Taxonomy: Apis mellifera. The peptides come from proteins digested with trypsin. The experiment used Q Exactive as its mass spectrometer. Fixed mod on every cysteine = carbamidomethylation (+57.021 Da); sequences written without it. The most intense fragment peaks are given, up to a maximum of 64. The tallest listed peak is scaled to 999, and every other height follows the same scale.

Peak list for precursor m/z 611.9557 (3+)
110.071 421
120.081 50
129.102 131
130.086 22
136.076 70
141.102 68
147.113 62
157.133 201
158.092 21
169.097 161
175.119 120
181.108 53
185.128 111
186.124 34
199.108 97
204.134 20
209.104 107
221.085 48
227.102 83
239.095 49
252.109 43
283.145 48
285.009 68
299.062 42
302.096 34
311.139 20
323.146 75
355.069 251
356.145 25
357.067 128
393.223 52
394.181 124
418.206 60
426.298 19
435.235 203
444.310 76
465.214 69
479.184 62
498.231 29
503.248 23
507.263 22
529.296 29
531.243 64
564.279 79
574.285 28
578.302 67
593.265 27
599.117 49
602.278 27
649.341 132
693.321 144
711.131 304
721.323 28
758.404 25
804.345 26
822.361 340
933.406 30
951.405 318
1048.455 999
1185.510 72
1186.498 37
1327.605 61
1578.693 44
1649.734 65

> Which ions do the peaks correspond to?
175.119: y1 +R, 435.235: y3 +PY, 564.279: y4 +E, 693.321: y5 +E, 822.361: y6 +E, 951.405: y7 +E, 1048.455: y8 +P, 1185.510: y9 +H, 593.265: y9(2+), 1327.605: y11 +AA, 721.323: y12(2+) +N, 1578.693: y13 +H, 1649.734: y14 +A, 185.128: b2 +AL, 393.223: b4 +AH, 507.263: b5 +N, 578.302: b6 +A, 649.341: b7 +A, 158.092: y1-NH3, 418.206: y3-NH3, 804.345: y6-H2O, 933.406: y7-H2O, 498.231: b10-NH3(2+), 157.133: a2, 181.108: AH-CO internal, 199.108: PE-CO internal, 209.104: AH internal, 227.102: PE internal, 252.109: HN internal, 323.146: AHN internal, 356.145: PEE internal, 394.181: AHNA internal, 110.071: H immonium, 136.076: Y immonium

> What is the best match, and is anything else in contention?
* ALAHNAAHPEEEEPYR, 0.99

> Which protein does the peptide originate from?
Endocuticle structural glycoprotein SgAbd-1 (LOC724624, A0A7M7FXX6), residues 120 to 135.

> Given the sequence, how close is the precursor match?
The m/z should be 611.9553 in theory, so the error is +0.6 ppm.

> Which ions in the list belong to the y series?
y1, y3, y4, y5, y6, y7, y8, y9, y11, y12, y13 and y14.

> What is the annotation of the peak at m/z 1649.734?
Ion: y14. m/z: 1649.734. Corresponds to the last 14 residues (AHNAAHPEEEEPYR), charge 1+.